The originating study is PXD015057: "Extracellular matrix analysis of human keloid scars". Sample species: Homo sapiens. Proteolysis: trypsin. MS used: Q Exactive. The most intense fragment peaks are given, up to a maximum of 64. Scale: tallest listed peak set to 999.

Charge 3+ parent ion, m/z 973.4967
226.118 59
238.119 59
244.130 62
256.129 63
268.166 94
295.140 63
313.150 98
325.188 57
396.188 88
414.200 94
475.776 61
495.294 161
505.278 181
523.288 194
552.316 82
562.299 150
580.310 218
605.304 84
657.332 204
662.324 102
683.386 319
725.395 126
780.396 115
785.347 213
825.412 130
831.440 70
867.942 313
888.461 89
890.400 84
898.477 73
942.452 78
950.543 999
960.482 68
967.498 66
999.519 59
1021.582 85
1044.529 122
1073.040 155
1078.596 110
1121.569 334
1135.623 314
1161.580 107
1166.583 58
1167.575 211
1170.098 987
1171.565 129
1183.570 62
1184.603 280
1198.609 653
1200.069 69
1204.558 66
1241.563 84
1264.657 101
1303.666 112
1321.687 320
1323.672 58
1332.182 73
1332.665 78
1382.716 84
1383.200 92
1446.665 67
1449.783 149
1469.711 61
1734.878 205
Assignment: GPTGPIGPPGPAGQP[Oxidation]GDKGEGGAPGLP[Oxidation]GIAGPR
Probability correct: 65%
Neutral mass: 2917.468 Da
Marked peaks: {"226.12": "int GPA", "238.12": "b3-H2O", "244.13": "int DK", "256.13": "b3", "268.17": "int GPI", "295.14": "b4-H2O", "313.15": "b4", "325.19": "int GPIG", "414.20": "int P[Oxidation]GDK", "475.78": "y10²⁺", "495.29": "a6", "505.28": "b6-H2O", "523.29": "b6", "552.32": "a7", "562.30": "b7-H2O", "580.31": "b7", "683.39": "y7", "725.40": "y16²⁺", "831.44": "b10", "867.94": "y19²⁺", "888.46": "y30³⁺", "950.54": "y10", "960.48": "y21²⁺", "967.50": "parent-H2O³⁺", "999.52": "b12", "1021.58": "y11", "1044.53": "y23²⁺", "1073.04": "y24²⁺", "1078.60": "y12", "1121.57": "y25²⁺", "1135.62": "y13", "1161.58": "y26-NH3²⁺", "1167.58": "b14-NH3", "1170.10": "y26²⁺", "1184.60": "b14", "1198.61": "y27²⁺", "1264.66": "y14", "1303.67": "y29²⁺", "1321.69": "y15", "1323.67": "y30-NH3²⁺", "1332.18": "y30²⁺", "1382.72": "y31²⁺", "1449.78": "y16", "1469.71": "b17", "1734.88": "y19"}